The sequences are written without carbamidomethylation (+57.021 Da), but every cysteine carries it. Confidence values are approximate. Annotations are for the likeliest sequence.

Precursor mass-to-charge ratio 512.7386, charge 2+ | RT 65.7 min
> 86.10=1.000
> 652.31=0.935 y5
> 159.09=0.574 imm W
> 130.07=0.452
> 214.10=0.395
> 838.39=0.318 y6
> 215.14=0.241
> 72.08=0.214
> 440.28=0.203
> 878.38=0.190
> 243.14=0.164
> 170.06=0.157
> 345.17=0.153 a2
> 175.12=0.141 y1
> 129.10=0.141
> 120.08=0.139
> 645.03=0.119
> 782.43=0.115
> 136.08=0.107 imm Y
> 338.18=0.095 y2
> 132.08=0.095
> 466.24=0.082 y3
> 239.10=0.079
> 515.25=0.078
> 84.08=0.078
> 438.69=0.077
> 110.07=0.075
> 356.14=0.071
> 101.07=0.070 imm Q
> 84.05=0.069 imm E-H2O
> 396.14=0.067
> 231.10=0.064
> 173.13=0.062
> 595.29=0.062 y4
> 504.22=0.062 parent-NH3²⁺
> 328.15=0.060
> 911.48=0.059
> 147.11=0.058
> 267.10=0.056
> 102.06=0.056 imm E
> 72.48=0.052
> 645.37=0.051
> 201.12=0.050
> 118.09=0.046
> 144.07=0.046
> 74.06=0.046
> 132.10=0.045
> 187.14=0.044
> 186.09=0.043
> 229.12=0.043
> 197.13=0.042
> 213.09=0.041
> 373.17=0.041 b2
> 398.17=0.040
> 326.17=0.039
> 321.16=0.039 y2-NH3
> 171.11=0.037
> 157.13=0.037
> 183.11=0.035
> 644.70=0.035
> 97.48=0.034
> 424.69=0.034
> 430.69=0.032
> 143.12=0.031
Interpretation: WWGEQYR
Estimated confidence: 99%
Mods: none
Molecular formula: C49H61N13O12
Precursor error: +6.2 ppm
Share of listed intensity explained: 34%
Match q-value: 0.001

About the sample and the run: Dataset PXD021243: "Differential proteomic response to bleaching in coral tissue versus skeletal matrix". Recorded for this sample: organism: Montipora capitata; material: skeletal matrix; treatment: non-bleached. Cleaved with trypsin. The instrument was Q Exactive, and the fragmentation method was HCD.